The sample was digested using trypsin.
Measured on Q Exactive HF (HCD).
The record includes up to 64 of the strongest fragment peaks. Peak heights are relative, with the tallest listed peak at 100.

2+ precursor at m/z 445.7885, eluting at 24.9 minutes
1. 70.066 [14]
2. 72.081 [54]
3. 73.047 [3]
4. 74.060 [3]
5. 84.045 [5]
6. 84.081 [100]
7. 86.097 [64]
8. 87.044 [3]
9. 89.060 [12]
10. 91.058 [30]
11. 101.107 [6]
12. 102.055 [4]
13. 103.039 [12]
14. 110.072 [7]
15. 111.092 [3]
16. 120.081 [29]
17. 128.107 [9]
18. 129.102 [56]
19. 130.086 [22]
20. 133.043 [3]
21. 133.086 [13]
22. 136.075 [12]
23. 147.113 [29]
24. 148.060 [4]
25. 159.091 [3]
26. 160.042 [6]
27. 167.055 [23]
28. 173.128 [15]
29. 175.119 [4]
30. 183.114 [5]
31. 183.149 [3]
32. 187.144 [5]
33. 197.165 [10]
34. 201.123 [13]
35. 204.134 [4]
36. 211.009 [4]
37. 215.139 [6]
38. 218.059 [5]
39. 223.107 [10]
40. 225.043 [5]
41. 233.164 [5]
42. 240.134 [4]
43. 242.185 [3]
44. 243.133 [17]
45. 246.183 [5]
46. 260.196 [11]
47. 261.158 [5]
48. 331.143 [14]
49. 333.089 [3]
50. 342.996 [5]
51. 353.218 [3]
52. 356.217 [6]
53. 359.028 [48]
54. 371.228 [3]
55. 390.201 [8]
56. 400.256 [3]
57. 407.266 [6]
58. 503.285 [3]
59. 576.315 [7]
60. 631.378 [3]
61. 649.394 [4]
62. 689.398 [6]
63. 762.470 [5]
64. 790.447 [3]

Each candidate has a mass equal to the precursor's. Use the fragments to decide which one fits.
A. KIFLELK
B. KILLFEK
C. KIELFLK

Chosen: C (KIELFLK). The b and y ion matches total 6 for A, 4 for B and 8 for C.

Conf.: 0.90
Close rivals: LEKIFIK [0.05]
Annotated peaks (best match): y(1) +K at 147.113; y(2) +L at 260.196; y(3) +F at 407.266; y(5) +EL at 649.394; y(6) +I at 762.470; b(2) +KI at 242.185; b(3) +E at 371.228; b(5) +LF at 631.378; y(1)-H2O at 129.102; y(1)-NH3 at 130.086; b(3)-H2O at 353.218; a(1) at 101.107; internal IEL at 356.217; internal ELF at 390.201; internal IELF at 503.285; imm E-H2O at 84.045; imm K-NH3 at 84.081; imm L/I at 86.097; imm E at 102.055; imm F at 120.081